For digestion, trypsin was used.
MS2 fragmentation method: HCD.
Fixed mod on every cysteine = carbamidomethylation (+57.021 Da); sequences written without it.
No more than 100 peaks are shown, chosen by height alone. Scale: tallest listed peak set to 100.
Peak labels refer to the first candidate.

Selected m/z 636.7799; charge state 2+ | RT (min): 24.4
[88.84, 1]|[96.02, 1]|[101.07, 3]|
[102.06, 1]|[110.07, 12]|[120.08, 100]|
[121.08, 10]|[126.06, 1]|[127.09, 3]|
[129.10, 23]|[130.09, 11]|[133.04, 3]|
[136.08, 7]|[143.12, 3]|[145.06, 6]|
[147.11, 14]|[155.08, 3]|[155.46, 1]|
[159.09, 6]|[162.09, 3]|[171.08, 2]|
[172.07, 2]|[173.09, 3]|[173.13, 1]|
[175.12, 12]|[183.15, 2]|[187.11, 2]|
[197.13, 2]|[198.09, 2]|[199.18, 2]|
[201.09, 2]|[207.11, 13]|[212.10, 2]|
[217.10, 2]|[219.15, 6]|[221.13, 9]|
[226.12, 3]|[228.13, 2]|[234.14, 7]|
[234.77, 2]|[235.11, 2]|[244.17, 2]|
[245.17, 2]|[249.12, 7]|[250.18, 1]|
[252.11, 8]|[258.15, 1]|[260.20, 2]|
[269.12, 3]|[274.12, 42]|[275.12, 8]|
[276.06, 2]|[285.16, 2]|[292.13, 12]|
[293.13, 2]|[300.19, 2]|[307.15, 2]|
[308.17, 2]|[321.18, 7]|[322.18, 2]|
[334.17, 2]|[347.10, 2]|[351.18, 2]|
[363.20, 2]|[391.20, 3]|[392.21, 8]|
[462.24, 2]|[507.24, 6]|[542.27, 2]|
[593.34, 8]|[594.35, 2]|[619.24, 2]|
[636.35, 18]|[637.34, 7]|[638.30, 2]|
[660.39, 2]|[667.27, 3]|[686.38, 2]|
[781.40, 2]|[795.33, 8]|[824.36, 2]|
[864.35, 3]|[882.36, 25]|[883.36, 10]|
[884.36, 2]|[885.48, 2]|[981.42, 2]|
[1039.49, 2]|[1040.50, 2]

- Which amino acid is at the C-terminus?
  Lysine [K].

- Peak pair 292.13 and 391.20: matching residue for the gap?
  The two peaks differ by 99.07; this matches valine (V), residue mass 99.07.

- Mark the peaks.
  147.11,y1+
234.14,y2+
321.18,y3+
392.21,y4+
507.24,y5+
667.27,y6+
795.33,y8+
882.36,y9+
981.42,y10+
145.06,b1+
292.13,b2+
391.20,b3+
129.10,y1-H2O+
130.09,y1-NH3+
864.35,y9-H2O+
274.12,b2-H2O+
363.20,a3+
187.11,VS internal
276.06,CD internal
334.17,FVS internal
347.10,ACD internal
120.08,Imm-F
133.04,Imm-C(cam)
121.08,Imm-F isotope
275.12,b2-H2O+ isotope
322.18,y3+ isotope
883.36,y9+ isotope
884.36,y9+ 2nd isotope

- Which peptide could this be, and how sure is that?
  (+43.01)-TFVSGACDASSK
Match probability: 99%